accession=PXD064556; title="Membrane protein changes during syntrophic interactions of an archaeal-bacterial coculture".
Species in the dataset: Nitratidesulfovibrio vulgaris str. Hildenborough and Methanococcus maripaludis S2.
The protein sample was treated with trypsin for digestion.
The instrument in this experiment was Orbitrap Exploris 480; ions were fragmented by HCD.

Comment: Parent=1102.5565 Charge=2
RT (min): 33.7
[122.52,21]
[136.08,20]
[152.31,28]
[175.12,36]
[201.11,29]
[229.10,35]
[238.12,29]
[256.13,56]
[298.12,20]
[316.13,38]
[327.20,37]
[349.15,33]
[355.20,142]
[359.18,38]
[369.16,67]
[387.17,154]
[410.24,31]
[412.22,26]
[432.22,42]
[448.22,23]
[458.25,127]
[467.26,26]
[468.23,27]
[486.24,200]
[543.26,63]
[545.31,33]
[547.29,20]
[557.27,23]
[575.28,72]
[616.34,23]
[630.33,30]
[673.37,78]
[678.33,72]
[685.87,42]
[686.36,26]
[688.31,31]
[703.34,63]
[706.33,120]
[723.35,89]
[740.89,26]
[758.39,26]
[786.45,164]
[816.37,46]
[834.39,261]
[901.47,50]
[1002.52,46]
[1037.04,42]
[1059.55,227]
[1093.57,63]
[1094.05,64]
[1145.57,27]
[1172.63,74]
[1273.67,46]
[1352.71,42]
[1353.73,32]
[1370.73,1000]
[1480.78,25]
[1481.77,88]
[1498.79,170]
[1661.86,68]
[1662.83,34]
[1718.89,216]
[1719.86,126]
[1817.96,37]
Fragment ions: 175.12 (y1 +R); 432.22 (y3 +QE); 545.31 (y4 +L); 616.34 (y5 +A); 673.37 (y6 +G); 786.45 (y7 +L); 901.47 (y8 +D); 1002.52 (y9 +T); 1059.55 (y10 +G); 1172.63 (y11 +L); 1273.67 (y12 +T); 1370.73 (y13 +P); 685.87 (y13++); 1498.79 (y14 +Q); 1661.86 (y15 +Y); 1718.89 (y16 +G); 1817.96 (y17 +V); 1037.04 (y20++ +PSA); 229.10 (b2 +MP); 316.13 (b3 +S); 387.17 (b4 +A); 486.24 (b5 +V); 543.26 (b6 +G); 706.33 (b7 +Y); 834.39 (b8 +Q); 1145.57 (b11 +PTL); 1352.71 (y13-H2O); 1480.78 (y14-H2O); 1481.77 (y14-NH3); 740.89 (y14-H2O++); 298.12 (b3-H2O); 369.16 (b4-H2O); 468.23 (b5-H2O); 688.31 (b7-H2O); 816.37 (b8-H2O); 201.11 (a2); 359.18 (a4); 458.25 (a5); 678.33 (a7); 1093.57 (precursor-H2O++); 1094.05 (precursor-NH3++); 238.12 (PSA-H2O internal); 256.13 (PSA internal); 349.15 (GYQ internal); 355.20 (PSAV internal); 412.22 (PSAVG internal); 448.22 (VGYQ internal); 575.28 (PSAVGY internal); 136.08 (Imm-Y)
Proposed peptide: MPSAVGYQPTLGTDLGALQER (0.99)
PTMs: none | Mass error: +1.9 ppm | Share of listed intensity explained: 88% | Bonds covered: 19 of 20 | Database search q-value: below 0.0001 | Protein match: ATP synthase subunit beta (atpD, Q72E04) | Protein positions: 269-289 | Species: Nitratidesulfovibrio vulgaris | Precursor neutral mass: 2203.098 Da | Order not fixed by the main ion series: Q19-E20